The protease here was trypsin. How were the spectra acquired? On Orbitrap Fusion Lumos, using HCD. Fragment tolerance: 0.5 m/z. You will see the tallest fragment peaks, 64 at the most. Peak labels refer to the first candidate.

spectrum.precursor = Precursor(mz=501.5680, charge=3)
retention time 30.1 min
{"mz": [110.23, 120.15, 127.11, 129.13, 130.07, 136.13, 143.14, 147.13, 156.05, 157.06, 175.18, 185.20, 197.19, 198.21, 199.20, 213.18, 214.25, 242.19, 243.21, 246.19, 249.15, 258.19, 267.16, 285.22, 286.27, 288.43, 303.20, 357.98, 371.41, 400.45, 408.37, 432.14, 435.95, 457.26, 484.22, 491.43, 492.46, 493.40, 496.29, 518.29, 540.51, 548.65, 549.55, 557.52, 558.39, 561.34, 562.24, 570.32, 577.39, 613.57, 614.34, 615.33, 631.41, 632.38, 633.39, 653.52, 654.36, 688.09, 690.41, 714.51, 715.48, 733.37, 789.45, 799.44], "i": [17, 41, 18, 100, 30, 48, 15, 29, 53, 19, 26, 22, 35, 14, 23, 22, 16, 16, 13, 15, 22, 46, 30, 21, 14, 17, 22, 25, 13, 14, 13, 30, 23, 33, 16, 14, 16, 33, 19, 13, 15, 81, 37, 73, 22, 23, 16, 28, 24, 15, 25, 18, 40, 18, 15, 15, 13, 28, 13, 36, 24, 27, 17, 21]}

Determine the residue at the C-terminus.
Residue: histidine (H).

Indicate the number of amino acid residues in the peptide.
Peptide length = 12 residues.

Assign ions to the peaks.
imm(H) at 110.23, imm(F) at 120.15, imm(Y) at 136.13, y1 at 156.05, b2 at 242.19, y2-H2O at 267.16, y2 at 285.22, y7++ at 435.95, y4 at 457.26, y9++ at 557.52, y5 at 570.32, y10++ at 631.41, y11++ at 688.09, y6 at 733.37

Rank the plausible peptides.
KIFDEHYLGDEH
ID confidence: very strong, 99%

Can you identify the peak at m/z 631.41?
m/z 631.41 is due to y10++, that is, the last 10 residues (FDEHYLGDEH), charge 2+.

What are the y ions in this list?
y1, y2, y4, y5, y6, y7, y9, y10 and y11.